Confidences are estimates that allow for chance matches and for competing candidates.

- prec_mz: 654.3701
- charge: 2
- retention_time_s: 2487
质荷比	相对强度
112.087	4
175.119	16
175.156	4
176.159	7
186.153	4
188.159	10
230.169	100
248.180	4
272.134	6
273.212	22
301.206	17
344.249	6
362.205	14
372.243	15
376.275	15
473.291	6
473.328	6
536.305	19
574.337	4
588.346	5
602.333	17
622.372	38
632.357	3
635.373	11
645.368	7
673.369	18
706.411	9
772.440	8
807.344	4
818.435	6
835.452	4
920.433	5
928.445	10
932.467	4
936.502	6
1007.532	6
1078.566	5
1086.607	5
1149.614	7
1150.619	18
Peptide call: [+229.1629]-AATEAVC[+57.0215]K[+229.1629] (confidence 99%)
Mods: a TMT 6/10/11-plex tag on the N-terminus, carbamidomethylation on C7 and a TMT 6/10/11-plex tag on K8
Theoretical neutral mass: 1306.7321 Da
Cleavages seen: 7 of 7
Source protein: T-cell differentiation antigen CD6 (Cd6, Q61003)
Protein positions: 76-83
Taxon: Mus musculus
Ions assigned: intact tag at 230.169, a1 at 273.212, b1 at 301.206, a2 at 344.249, b2 at 372.243, y1 at 376.275, b3 at 473.291, y2 at 536.305, a4 at 574.337, b4 at 602.333, y3 at 635.373, prec-H2O^2+ at 645.368, b5 at 673.369, y4 at 706.411, b6 at 772.440, y5 at 835.452, b7 at 932.467, y6 at 936.502, y7 at 1007.532

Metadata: Species of origin: Mus musculus. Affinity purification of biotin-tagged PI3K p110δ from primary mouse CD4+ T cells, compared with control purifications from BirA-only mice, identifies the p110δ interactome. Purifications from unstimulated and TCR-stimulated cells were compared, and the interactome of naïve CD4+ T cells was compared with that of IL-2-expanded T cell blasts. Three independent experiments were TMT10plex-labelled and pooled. The sample: material: CD4+ T cell blasts; extract: streptavidin affinity purification; mixed: p110δ-AviTag vs control pull-down, unstimulated vs TCR-stimulated. The proteins were cleaved with trypsin. Instrument: Q Exactive Plus, HCD.